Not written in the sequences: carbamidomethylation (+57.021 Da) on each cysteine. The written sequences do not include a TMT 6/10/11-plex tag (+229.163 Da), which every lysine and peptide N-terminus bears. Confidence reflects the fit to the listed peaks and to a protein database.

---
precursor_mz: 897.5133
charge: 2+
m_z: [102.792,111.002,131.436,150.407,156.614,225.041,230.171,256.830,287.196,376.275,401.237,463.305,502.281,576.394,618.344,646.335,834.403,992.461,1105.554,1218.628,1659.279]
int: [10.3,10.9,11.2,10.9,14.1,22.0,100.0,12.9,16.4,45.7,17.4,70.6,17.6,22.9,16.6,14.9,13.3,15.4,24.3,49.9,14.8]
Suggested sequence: GGGTGSGMGTLLISK
Confidence: 50%
Runners-up: GGGTGSGMGTLLLSK (confidence 50%)
These differ only by I and L, which have the same mass.
Fragment ions (top candidate): y1 at 376.275; y2 at 463.305; y3 at 576.394; b1 at 287.196; b3 at 401.237; b4 at 502.281; b6 at 646.335; b8 at 834.403; b10 at 992.461; b11 at 1105.554; b12 at 1218.628; a6 at 618.344; tag ion at 230.171

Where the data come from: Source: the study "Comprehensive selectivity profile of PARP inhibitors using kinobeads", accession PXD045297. Sample species: Homo sapiens. Recorded for this sample: material: lysate mix of HEK293, K-562, HepG2 cells and placenta; method: kinobeads pull-down, TMT labelled. Protein digestion was performed with trypsin.